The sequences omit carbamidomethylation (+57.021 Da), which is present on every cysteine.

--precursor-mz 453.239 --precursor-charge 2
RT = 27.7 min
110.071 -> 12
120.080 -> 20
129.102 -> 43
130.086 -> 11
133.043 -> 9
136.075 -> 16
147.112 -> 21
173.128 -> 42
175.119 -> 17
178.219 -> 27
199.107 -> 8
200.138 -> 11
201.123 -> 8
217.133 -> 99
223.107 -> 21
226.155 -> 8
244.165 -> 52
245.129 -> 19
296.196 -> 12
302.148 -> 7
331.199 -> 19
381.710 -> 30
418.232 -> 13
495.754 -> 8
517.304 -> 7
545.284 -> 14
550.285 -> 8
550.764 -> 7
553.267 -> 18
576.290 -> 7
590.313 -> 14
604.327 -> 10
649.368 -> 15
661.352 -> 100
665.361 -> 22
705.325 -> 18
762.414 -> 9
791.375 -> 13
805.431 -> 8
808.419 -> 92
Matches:
  PFGSVSSPK [almost certain]
Elemental formula: C41H64N10O13
Intensity explained: 58%
Backbone bonds with an ion: 8 of 8
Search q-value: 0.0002
Neutral mass: 904.463 Da
Identified fragments:
y1 147.112
y2 244.165
y3 331.199
y4 418.232
y5 517.304
y6 604.327
y7 661.352
y8 808.419
b2 245.129
b3 302.148
y1-H2O 129.102
y1-NH3 130.086
y2-H2O 226.155
a2 217.133
immonium F 120.080

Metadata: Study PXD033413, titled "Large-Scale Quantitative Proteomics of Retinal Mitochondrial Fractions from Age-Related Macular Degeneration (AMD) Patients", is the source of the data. Material from Homo sapiens was analysed. Sample conditions: material: retinal pigment epithelium, organelle-enriched fraction; clinical group: early AMD (Minnesota Grading System stage 2). Enzymatic digestion was performed using trypsin. Spectra from Orbitrap Fusion Lumos.